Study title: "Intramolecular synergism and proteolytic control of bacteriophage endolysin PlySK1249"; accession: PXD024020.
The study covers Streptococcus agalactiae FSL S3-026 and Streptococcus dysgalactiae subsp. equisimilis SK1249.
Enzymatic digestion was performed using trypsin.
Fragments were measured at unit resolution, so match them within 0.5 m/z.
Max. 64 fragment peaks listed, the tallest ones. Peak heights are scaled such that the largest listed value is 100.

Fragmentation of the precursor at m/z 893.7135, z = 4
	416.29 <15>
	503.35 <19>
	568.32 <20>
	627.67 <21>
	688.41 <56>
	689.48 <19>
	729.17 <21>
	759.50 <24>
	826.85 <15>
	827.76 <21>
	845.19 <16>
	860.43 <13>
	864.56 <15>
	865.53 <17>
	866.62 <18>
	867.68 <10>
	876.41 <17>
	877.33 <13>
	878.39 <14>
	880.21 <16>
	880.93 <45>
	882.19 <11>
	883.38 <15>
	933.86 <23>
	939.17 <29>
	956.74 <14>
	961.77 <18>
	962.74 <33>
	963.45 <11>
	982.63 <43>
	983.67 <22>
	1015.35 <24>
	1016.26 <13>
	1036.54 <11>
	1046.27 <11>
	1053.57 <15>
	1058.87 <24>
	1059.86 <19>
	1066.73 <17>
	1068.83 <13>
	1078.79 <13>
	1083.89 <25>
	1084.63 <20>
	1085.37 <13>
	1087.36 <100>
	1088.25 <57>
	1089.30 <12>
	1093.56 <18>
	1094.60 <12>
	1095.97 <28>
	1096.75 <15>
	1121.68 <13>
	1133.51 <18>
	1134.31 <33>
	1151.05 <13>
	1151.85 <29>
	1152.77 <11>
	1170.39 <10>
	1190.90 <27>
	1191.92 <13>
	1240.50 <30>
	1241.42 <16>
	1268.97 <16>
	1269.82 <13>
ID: LVINQPFAVTSTQGSYDVFVNVVGGGYAGQSGAIR - 99%
Molecular formula: C160H247N43O50; Theoretical neutral mass: 3570.8107 Da; Error: +4.0 ppm; Matched intensity: 40%; Cleavages seen: 14 of 34; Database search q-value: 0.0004; Protein match: Small ribosomal subunit protein uS9 (rpsI, Q8E7E4); Neutral mass: 3570.825 Da; Order taken from the database: L1-Q5, P6-V9, T10-T12, D17-V22, G25-Y27, G29-Q30, G32-R35
Fragment annotation: 416.29 (y4) | 503.35 (y5 +S) | 688.41 (y7 +GQ) | 759.50 (y8 +A) | 1036.54 (y11 +GGY) | 1093.56 (y12 +G) | 933.86 (y19^2+) | 1015.35 (y20^2+ +Y) | 1058.87 (y21^2+ +S) | 1087.36 (y22^2+ +G) | 1151.05 (y23^2+ +Q) | 568.32 (b5) | 982.63 (b9) | 1190.90 (b22^2+) | 1240.50 (b23^2+ +V) | 1268.97 (b24^2+ +G) | 865.53 (b8-H2O) | 689.48 (y7 iso1) | 983.67 (b9 iso1) | 1094.60 (y12 iso1)